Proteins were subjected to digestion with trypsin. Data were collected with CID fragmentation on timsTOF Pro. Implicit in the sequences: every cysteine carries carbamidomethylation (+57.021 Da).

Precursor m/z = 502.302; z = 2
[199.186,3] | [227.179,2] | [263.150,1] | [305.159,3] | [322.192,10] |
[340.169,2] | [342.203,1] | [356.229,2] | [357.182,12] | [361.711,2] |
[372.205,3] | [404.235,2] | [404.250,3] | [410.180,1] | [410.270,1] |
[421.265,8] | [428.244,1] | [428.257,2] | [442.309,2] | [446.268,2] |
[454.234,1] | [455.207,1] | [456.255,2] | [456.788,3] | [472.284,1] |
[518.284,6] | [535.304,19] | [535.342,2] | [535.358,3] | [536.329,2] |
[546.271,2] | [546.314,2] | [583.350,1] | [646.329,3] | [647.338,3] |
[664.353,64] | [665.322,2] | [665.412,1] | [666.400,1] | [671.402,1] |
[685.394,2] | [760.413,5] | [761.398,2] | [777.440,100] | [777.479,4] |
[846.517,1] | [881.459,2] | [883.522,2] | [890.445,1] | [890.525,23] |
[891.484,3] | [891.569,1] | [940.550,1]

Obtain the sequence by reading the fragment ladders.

From precursor m/z 502.302 and charge 2+, the neutral mass comes to 1002.589 Da.

y series, reading in from the C-terminus, initial value water plus a proton (19.018):
y2 322.192: +303.174 = a gap consistent with F + R
y3 421.265: +99.073 = V
y4 535.304: +114.039 = N
y5 664.353: +129.049 = E
y6 777.440: +113.087 = L/I
y7 890.525: +113.085 = L/I
Step from the final y ion to the whole peptide (MH+): 113.07 = L/I

b series, reading in from the N-terminus, initial value a proton (1.007):
b2 227.179: +226.172 = tentatively L/I + L/I
b 583.350: +356.171 = an unresolved gap
Subtract the last b ion from the whole peptide (MH+, less water): 402.24 = an unresolved gap

The steps fix LLLENV<gap 303.174>, where a mass stands for residues that they leave open. I and L are not distinguished.

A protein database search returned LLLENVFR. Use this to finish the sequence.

FR accounts for the 303.174 gap (calc. 303.170).
The peptide's calculated mass is 1002.586 Da.

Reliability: 0.99
Labelled peaks: a2 199.186; b2 227.179; y2 322.192; int LEN 357.182; y3-NH3 404.235; y3 421.265; int LENV 456.255; y4-NH3 518.284; y4 535.304; b5 583.350; y5 664.353; y6-NH3 760.413; y6 777.440; y7 890.525